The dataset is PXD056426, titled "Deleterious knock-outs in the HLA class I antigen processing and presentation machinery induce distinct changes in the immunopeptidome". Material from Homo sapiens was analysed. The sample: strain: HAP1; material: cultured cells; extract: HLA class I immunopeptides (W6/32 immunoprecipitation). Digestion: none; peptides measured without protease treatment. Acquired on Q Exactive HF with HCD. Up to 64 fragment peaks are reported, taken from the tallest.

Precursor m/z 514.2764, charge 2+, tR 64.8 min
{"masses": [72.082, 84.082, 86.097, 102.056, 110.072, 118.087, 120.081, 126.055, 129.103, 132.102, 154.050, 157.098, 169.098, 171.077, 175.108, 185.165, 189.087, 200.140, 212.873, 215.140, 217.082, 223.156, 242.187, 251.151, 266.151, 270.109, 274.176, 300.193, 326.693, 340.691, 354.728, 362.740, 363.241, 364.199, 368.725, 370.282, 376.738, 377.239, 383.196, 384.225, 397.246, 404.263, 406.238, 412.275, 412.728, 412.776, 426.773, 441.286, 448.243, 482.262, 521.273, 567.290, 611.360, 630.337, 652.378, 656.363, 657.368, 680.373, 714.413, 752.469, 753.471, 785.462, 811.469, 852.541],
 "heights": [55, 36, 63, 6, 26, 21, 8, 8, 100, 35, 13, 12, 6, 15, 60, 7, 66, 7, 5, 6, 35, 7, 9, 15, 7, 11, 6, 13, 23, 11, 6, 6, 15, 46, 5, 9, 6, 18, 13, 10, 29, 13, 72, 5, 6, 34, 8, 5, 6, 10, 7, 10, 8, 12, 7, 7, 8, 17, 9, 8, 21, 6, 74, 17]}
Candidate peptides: {"SEPERPSIL": "80%"}
Annotated peaks:
811.47  y7
406.24  y7^2
189.09  a2
86.10  imm(L/I)
217.08  b2
132.10  y1
680.37  internal PERPSI
567.29  internal PERPS
714.41  y6
102.06  imm(E)
Likely interfering peptide: KLKPGDLVGV, 2+, precursor 513.32. Ions: y1 118.09, y2 175.11, b2 242.19, y3 274.18, b3 370.28, y7 656.36, b7 752.47